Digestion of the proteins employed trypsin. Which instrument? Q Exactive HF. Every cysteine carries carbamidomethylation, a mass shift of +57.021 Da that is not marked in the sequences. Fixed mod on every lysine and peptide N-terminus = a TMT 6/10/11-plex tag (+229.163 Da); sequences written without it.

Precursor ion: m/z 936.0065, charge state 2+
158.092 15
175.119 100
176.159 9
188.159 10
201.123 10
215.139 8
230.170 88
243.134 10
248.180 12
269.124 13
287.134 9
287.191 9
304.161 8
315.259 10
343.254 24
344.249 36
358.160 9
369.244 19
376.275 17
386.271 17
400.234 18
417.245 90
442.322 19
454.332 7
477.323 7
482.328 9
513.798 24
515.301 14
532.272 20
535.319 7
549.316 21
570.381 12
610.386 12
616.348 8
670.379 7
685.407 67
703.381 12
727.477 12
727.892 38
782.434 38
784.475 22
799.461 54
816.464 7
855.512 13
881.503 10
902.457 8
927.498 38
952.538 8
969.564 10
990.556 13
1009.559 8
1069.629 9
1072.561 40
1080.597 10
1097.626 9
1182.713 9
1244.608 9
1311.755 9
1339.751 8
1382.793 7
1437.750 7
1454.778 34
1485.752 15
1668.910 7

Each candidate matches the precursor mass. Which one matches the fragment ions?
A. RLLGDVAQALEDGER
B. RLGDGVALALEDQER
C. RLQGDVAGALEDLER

C
How many b and y ions does each candidate match? 5 for A, 4 for B and 18 for C.

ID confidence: 90%
Peaks accounted for:
y1	175.12
y3	417.25
whole tag	230.17
b5	799.46
y10	1072.56
parent-NH3++	927.50
b12++	727.89
b5-NH3	782.43
b12	1454.78
b8++	513.80
b9++	549.32
y4	532.27
b1	386.27
y14	1485.75
y1-NH3	158.09
b3-NH3	610.39
b9-NH3	1080.60
b7	969.56
b6-NH3	881.50
int. LE	243.13
a9	1069.63
y2-NH3	287.13
int. LED	358.16
b2-NH3	482.33
y12	1244.61
a11	1311.76
b9	1097.63
b7-NH3	952.54
y8	902.46
int. LE-CO	215.14
b8-NH3	1009.56
b11	1339.75
y2	304.16
b11++	670.38
b12-NH3	1437.75